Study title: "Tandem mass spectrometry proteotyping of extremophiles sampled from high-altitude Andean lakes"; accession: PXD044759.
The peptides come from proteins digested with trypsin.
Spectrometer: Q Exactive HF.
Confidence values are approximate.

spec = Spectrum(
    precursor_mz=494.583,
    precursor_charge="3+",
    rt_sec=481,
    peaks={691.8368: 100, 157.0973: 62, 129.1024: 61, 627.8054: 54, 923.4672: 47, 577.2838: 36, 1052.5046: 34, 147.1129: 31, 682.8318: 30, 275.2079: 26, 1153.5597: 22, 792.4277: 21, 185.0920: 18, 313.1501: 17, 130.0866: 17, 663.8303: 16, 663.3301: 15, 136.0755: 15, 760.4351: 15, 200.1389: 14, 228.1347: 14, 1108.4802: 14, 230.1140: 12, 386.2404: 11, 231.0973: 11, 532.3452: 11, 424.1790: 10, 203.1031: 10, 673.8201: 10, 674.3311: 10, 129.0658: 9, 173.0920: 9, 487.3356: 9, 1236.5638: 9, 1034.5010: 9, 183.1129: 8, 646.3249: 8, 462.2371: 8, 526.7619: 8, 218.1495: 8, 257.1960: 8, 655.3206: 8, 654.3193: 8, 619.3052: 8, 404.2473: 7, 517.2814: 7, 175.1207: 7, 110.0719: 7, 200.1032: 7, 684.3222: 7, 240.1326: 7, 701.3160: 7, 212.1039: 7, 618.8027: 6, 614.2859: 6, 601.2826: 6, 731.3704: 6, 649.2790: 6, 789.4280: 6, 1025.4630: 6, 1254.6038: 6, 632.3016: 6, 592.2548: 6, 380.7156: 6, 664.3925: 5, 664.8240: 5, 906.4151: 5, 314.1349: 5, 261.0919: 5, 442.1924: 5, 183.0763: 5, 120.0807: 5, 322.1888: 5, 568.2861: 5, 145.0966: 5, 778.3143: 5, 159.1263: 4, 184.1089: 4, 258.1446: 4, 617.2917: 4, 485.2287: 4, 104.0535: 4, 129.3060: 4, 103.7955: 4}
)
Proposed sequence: VGATTEMEMKEKK
Assignment confidence: very high
Modifications: none | Matched intensity: 73% | Cleavages seen: 11 of 12 | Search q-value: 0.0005 | Measured neutral mass: 1480.727 Da
Matched peaks: 147.11 is y1 | 275.21 is y2 | 404.25 is y3 | 532.35 is y4 | 792.43 is y6 | 923.47 is y7 | 462.24 is y7++ | 1052.50 is y8 | 526.76 is y8++ | 1153.56 is y9 | 577.28 is y9++ | 1254.60 is y10 | 627.81 is y10++ | 663.33 is y11++ | 691.84 is y12++ | 157.10 is b2 | 228.13 is b3 | 130.09 is y1-NH3 | 257.20 is y2-H2O | 386.24 is y3-H2O | 1034.50 is y8-H2O | 618.80 is y10-H2O++ | 654.32 is y11-H2O++ | 682.83 is y12-H2O++ | 129.10 is a2 | 200.14 is a3 | 129.07 is internal-GA | 145.10 is internal-AT-CO | 173.09 is internal-AT | 185.09 is internal-TT-H2O | 203.10 is internal-TT | 212.10 is internal-GAT-H2O | 230.11 is internal-GAT | 231.10 is internal-TE | 240.13 is internal-KE-H2O | 258.14 is internal-KE | 261.09 is internal-EM | 517.28 is internal-MKEK | 104.05 is immonium M | 619.31 is y10-H2O++ iso1 | 663.83 is y11++ iso1